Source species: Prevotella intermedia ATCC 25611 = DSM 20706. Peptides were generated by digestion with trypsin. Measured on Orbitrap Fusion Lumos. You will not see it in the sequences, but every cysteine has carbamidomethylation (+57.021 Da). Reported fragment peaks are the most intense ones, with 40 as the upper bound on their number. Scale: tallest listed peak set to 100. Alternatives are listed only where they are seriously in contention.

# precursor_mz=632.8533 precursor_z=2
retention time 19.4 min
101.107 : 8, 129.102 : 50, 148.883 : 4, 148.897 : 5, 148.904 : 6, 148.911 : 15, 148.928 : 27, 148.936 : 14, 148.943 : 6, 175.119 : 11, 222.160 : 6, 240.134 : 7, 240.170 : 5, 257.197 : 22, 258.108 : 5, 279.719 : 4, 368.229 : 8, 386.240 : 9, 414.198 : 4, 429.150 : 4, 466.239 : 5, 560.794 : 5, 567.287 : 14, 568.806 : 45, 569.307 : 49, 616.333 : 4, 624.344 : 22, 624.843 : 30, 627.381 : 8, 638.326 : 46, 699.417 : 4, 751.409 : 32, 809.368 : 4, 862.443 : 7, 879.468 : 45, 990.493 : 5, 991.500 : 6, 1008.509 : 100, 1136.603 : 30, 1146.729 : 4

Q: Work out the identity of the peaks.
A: 101.107: a1; 175.119: y1; 240.170: b2-NH3; 257.197: b2; 258.108: int EQ; 368.229: b3-H2O; 386.240: b3; 466.239: y3; 567.287: y4; 568.806: y9++; 569.307: y9++ isotope; 624.344: prec-NH3++; 624.843: prec-NH3++ isotope; 627.381: b5; 638.326: y5; 751.409: y6; 862.443: y7-NH3; 879.468: y7; 990.493: y8-H2O; 991.500: y8-H2O isotope; 1008.509: y8; 1136.603: y9

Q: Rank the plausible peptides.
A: KKEQLATQYR
Assignment confidence: very high
Runners-up: n/a

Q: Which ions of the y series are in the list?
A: y1, y3, y4, y5, y6, y7, y8 and y9.